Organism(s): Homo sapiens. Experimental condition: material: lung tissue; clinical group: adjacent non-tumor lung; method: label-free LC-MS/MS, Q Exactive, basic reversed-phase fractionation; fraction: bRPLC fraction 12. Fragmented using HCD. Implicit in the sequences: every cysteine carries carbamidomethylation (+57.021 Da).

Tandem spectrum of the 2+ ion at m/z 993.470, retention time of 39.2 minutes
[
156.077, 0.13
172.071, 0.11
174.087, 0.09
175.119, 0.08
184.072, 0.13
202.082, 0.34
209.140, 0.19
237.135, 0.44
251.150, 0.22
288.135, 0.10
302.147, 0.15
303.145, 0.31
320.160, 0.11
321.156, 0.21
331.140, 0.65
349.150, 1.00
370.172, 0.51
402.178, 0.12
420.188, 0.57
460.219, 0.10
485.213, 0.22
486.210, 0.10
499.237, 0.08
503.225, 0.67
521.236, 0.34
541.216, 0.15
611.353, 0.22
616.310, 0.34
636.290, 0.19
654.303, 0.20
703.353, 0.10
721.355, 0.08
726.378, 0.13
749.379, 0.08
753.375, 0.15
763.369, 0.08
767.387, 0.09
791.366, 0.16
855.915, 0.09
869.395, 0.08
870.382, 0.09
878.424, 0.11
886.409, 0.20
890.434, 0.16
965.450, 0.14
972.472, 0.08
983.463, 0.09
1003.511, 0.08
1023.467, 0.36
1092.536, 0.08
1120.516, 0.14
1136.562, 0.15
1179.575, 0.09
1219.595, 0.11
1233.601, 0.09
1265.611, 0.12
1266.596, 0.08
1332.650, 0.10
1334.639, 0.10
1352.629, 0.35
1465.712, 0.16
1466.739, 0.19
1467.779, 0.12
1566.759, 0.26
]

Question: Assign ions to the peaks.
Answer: 349.150: b3 | 503.225: b5-18 | 331.140: b3-18 | 420.188: b4 | 370.172: y3 | 237.135: internal-HV | 1023.467: y8 | 1352.629: y11 | 521.236: b5 | 202.082: b2 | 616.310: b6-18 | 1566.759: y13 | 611.353: y5 | 251.150: internal-LH | 321.156: a3 | 886.409: y7 | 209.140: internal-HV-28 | 1465.712: y12 | 1136.562: y9 | 541.216: internal-HCDK | 184.072: b2-18 | 726.378: y6 | 402.178: b4-18 | 320.160: internal-TFA | 174.087: a2 | 721.355: b7

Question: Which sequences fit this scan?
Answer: [Carbamyl]-GTFATLSELHCDKLHVD
Estimated probability: 99%

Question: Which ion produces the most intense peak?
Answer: Assignment for m/z 349.150: b3, i.e. the first 3 residues (GTF), charge 1+.